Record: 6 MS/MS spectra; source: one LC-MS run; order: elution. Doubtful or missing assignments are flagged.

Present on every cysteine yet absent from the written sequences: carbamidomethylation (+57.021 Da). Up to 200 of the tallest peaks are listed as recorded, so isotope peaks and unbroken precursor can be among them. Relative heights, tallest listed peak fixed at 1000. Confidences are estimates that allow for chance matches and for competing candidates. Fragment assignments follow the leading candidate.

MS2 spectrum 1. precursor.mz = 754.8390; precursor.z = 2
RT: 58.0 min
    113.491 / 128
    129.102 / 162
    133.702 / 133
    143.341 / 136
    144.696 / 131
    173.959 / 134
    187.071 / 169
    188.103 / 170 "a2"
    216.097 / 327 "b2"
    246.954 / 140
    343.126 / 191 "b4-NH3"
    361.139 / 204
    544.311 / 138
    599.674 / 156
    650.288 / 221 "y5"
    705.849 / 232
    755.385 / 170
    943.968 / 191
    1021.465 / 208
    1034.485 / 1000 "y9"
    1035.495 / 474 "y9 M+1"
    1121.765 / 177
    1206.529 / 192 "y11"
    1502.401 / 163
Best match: NTSGDPSSLESQMR (fairly confident, 90%)

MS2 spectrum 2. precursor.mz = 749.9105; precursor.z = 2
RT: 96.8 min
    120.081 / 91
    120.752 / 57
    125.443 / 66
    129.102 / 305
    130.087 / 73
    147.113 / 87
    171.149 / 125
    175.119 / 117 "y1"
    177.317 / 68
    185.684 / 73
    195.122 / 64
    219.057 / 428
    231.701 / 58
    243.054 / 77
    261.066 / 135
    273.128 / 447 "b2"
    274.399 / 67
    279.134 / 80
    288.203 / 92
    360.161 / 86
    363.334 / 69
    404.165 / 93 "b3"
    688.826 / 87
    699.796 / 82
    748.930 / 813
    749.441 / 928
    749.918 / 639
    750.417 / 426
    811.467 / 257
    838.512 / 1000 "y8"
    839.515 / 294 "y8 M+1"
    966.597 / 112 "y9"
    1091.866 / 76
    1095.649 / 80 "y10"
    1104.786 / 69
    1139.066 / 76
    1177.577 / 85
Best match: (ac)-MVMEKPSPLLVGR (fairly confident, 90%)

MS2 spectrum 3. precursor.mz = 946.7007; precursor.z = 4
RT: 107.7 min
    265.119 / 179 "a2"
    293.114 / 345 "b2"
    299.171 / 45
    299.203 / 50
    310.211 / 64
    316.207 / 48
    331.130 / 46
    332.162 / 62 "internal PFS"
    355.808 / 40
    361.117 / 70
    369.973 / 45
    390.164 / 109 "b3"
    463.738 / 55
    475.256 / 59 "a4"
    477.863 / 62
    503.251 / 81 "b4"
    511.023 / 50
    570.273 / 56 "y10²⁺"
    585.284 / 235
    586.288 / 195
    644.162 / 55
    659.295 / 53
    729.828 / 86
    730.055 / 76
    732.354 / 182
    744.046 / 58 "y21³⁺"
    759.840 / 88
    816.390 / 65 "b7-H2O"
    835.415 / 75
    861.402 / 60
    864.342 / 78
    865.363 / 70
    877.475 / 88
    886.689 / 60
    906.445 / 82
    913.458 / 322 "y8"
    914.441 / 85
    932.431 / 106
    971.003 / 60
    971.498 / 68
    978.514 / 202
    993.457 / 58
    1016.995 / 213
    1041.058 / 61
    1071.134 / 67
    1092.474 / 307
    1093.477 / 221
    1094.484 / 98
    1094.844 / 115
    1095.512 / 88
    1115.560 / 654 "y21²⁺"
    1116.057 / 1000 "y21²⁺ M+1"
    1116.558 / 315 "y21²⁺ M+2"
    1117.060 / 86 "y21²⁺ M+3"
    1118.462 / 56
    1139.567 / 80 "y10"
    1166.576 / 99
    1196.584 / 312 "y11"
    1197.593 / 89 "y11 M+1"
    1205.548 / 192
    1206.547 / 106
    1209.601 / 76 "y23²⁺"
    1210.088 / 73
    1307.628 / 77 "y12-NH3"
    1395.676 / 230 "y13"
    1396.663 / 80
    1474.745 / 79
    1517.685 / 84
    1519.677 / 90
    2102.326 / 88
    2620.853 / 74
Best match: YEPIPFSASMNESTPTGITDHIAQGPEPNLEESPK (fairly confident, 90%)
Source protein: OCIA domain-containing protein 1 (Ociad1, Q9CRD0)

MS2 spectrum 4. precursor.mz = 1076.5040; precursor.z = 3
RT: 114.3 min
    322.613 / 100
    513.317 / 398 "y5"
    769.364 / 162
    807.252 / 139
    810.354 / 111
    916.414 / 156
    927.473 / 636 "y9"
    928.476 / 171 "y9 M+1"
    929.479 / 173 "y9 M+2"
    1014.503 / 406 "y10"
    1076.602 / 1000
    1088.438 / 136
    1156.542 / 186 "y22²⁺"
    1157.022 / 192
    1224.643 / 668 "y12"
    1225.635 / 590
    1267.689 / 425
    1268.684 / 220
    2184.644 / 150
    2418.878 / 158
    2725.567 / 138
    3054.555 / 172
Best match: SESAAVELEPGLEPSSCMEPISPEGMPGIAR (tentative, 60%)

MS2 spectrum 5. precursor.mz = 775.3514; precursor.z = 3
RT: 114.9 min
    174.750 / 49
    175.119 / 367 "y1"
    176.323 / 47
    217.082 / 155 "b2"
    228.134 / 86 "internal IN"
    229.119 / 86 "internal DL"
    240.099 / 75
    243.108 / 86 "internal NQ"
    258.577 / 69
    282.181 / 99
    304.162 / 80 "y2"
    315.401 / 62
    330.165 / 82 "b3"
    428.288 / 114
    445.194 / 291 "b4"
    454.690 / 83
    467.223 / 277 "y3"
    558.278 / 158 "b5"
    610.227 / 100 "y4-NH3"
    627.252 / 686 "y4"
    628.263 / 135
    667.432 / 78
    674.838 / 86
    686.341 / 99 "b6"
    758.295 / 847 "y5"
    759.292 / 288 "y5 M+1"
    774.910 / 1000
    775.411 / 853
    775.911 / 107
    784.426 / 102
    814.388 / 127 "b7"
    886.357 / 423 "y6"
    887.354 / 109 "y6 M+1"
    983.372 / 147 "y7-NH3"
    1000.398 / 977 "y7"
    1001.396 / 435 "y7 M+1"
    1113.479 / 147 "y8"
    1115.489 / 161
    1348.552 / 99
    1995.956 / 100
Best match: TDLDLQQYSFINQMCYER (confident, 99%)
Source protein: Volume-regulated anion channel subunit LRRC8C (Lrrc8c, Q8R502)

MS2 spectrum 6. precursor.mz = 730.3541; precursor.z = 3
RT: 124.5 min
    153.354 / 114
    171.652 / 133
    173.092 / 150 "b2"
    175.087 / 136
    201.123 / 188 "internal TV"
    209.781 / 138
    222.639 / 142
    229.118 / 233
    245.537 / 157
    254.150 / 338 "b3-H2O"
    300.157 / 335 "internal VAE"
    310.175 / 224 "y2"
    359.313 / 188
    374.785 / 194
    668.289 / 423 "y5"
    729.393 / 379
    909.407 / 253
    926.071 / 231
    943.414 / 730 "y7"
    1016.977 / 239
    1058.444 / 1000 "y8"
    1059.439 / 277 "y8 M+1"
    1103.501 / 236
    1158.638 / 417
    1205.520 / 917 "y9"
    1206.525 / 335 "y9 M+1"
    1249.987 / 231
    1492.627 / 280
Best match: ATVAEILGASAFDFQDENYK (fairly confident, 90%)
Source protein: DNA segment, Chr 17, human D6S56E 5 (D17H6S56E-5, A0ABJ3HKP8)

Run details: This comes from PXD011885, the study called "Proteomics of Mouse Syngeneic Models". Organism of origin: Mus musculus. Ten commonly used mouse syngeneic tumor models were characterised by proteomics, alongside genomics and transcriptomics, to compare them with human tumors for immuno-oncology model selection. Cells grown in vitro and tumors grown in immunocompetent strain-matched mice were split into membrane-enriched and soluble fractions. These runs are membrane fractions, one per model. Sample conditions: strain: 4T1; tumor type: breast cancer; extract: membrane-enriched fraction. Proteolytic enzyme: trypsin. The instrument in this experiment was Q Exactive; ions were fragmented by HCD.